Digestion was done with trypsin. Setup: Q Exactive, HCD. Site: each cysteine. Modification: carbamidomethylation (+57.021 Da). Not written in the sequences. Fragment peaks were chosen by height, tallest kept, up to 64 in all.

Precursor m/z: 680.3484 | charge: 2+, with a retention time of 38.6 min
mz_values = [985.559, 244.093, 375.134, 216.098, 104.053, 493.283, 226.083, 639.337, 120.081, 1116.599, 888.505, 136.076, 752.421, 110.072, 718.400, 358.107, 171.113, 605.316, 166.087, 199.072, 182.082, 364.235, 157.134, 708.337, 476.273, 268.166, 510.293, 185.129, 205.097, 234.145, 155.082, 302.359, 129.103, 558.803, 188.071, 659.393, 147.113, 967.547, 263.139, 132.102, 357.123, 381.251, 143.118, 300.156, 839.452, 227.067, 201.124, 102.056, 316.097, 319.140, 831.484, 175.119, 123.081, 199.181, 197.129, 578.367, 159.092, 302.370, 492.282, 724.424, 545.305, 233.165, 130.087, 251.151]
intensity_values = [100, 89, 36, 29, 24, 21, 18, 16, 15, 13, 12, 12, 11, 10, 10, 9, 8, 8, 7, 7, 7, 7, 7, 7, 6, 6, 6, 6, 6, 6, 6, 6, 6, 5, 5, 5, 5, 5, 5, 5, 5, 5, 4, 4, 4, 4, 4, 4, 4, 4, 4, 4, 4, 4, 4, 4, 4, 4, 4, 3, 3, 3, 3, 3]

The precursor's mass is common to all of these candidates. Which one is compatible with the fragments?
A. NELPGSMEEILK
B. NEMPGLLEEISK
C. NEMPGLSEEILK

Answer: B
Matched b and y ions stand at 4 for A, 13 for B and 10 for C.

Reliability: 0.99
What each peak is: 985.559: y9 | 244.093: b2 | 375.134: b3 | 216.098: a2 | 104.053: imm(M) | 493.283: y9++ | 226.083: b2-H2O | 639.337: int(PGLLEE) | 1116.599: y10 | 888.505: y8 | 718.400: y6 | 358.107: b3-NH3 | 171.113: int(GL) | 605.316: y5 | 476.273: y4 | 268.166: int(PGL) | 510.293: int(PGLLE) | 234.145: y2 | 155.082: int(PG) | 129.103: y1-H2O | 558.803: y10++ | 147.113: y1 | 967.547: y9-H2O | 357.123: b3-H2O | 381.251: int(PGLL) | 143.118: int(GL-CO) | 227.067: b2-NH3 | 201.124: int(IS) | 102.056: imm(E) | 831.484: y7 | 130.087: y1-NH3